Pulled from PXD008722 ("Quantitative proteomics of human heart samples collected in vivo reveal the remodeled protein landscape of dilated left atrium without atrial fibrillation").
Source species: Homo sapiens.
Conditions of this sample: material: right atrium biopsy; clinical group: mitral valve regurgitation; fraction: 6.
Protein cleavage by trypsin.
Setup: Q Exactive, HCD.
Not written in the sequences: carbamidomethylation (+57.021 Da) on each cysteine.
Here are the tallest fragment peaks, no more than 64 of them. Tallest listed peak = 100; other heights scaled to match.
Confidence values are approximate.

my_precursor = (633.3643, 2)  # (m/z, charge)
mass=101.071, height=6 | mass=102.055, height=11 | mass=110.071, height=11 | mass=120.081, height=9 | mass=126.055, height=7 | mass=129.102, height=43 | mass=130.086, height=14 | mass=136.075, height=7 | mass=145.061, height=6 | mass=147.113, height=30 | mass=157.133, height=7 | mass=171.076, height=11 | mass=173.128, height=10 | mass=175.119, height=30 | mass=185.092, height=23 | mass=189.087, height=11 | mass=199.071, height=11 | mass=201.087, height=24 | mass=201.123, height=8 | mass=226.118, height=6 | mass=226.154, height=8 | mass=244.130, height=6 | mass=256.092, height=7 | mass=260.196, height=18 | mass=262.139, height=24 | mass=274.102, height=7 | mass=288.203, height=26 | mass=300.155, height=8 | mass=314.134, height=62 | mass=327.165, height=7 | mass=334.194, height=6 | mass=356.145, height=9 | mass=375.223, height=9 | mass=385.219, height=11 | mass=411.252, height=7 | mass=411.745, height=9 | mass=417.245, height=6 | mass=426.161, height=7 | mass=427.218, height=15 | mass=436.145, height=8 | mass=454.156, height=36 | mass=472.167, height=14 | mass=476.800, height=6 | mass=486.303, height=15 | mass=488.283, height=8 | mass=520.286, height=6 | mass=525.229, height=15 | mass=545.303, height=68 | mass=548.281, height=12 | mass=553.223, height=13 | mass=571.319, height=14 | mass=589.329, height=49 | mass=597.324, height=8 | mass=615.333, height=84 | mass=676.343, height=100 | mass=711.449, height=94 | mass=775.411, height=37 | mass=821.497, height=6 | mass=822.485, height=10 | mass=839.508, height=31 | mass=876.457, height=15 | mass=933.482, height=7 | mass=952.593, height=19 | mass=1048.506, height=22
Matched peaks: 175.119 (y1 +R); 486.303 (y4 +PLT); 711.449 (y6 +PK); 839.508 (y7 +Q); 952.593 (y8 +I); 476.800 (y8 2+); 185.092 (b2 +[+42.0106]-AA); 314.134 (b3 +E); 427.218 (b4 +I); 821.497 (y7-H2O); 822.485 (y7-NH3); 411.252 (y7-H2O 2+); 411.745 (y7-NH3 2+); 101.071 (Imm-Q); 102.055 (Imm-E)
Proposed sequence: [+42.0106]-AAEIQPKPLTR, probability 0.99
Modifications: acetylation on the N-terminus | Chemical formula: C56H96N16O17 | Mass error: +0.1 ppm | Cleavages seen: 6 of 10 | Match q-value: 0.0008 | Organism: Homo sapiens | Neutral mass: 1264.714 Da | Residues whose order the peaks leave open: A1-A2, P6-K7, P8-T10